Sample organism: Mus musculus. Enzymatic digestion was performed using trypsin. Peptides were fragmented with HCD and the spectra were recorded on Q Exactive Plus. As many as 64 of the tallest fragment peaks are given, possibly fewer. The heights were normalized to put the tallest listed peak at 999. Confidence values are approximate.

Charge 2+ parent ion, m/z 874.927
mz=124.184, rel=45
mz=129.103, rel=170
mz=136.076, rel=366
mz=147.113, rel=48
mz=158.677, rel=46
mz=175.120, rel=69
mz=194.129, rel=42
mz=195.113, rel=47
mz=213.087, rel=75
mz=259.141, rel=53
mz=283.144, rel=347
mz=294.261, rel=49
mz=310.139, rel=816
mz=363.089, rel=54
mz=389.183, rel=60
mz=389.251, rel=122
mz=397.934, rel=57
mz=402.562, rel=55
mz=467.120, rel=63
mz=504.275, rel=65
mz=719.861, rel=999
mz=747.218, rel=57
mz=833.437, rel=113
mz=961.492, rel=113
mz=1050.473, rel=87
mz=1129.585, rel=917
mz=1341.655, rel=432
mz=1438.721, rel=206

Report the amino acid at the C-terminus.
Residue: arginine (R).

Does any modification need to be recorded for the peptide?
No reportable modification.

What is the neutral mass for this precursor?
Evaluating 2 × (m/z − 1.00728) gives 1747.839 Da.

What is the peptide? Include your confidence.
FYPPDPAQLSEDITR
Posterior probability: 99%

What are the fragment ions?
175.120  y1 +R
389.251  y3 +IT
504.275  y4 +D
833.437  y7 +LSE
961.492  y8 +Q
1129.585  y10 +PA
1341.655  y12 +PD
1438.721  y13 +P
719.861  y13²⁺
259.141  y2-NH3
283.144  a2
195.113  int. PP
213.087  int. PD
310.139  int. PPD
136.076  Imm-Y

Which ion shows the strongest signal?
m/z 719.861 is labelled y13²⁺, which refers to the last 13 residues (PPDPAQLSEDITR), charge 2+.

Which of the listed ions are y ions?
y1, y3, y4, y7, y8, y10, y12 and y13.